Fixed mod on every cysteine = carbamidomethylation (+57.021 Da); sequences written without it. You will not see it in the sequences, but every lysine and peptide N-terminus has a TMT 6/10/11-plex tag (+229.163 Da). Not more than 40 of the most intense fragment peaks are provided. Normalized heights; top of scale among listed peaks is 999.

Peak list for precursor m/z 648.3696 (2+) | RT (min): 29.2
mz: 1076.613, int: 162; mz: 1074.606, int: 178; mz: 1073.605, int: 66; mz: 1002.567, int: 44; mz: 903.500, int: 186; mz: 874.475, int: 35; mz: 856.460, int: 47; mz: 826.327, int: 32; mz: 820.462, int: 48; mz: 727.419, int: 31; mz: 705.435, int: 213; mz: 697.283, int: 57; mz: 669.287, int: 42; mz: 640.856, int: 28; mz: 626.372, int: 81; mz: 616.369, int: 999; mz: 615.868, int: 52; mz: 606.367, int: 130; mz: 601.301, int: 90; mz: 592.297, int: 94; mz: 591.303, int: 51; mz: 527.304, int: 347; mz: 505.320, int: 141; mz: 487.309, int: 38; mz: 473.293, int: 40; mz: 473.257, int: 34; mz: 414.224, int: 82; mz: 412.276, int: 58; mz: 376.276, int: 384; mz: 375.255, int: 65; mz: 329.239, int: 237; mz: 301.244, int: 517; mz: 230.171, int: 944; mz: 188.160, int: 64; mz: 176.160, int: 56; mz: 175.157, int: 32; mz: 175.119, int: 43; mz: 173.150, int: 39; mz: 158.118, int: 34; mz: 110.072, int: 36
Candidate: VM[+15.9949]DVTEK 0.99
Error: +2.9 ppm
Matched intensity: 76%
Measured neutral mass: 1294.725 Da
Stretches of unproven order: none
Explained peaks:
mz: 1076.613, int: 162 unknown; mz: 1074.606, int: 178 unknown; mz: 1073.605, int: 66 unknown; mz: 1002.567, int: 44 unknown; mz: 903.500, int: 186 y6-CH4SO; mz: 874.475, int: 35 unknown; mz: 856.460, int: 47 b6-CH4SO; mz: 826.327, int: 32 unknown; mz: 820.462, int: 48 y5; mz: 727.419, int: 31 b5-CH4SO; mz: 705.435, int: 213 y4; mz: 697.283, int: 57 unknown; mz: 669.287, int: 42 unknown; mz: 640.856, int: 28 unknown; mz: 626.372, int: 81 b4-CH4SO; mz: 616.369, int: 999 prec-CH4SO^2+; mz: 615.868, int: 52 unknown; mz: 606.367, int: 130 y3; mz: 601.301, int: 90 unknown; mz: 592.297, int: 94 unknown; mz: 591.303, int: 51 b3; mz: 527.304, int: 347 b3-CH4SO; mz: 505.320, int: 141 y2; mz: 487.309, int: 38 y2-H2O; mz: 473.293, int: 40 unknown; mz: 473.257, int: 34 unknown; mz: 414.224, int: 82 unknown; mz: 412.276, int: 58 b2-CH4SO; mz: 376.276, int: 384 y1; mz: 375.255, int: 65 unknown; mz: 329.239, int: 237 b1; mz: 301.244, int: 517 a1; mz: 230.171, int: 944 intact tag; mz: 188.160, int: 64 unknown; mz: 176.160, int: 56 unknown; mz: 175.157, int: 32 unknown; mz: 175.119, int: 43 unknown; mz: 173.150, int: 39 unknown; mz: 158.118, int: 34 unknown; mz: 110.072, int: 36 unknown

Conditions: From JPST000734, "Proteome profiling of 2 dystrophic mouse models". The sample was prepared from Mus musculus. Experimental condition: strain: C57BL/6 background; material: tibialis anterior muscle; health: mixed: healthy and Duchenne muscular dystrophy models; multiplexed genotypes: wild type, mdx, mdx52 (3 mice each); fraction: IEF fraction 42. Digestion protease: trypsin. Setup: Q Exactive, HCD.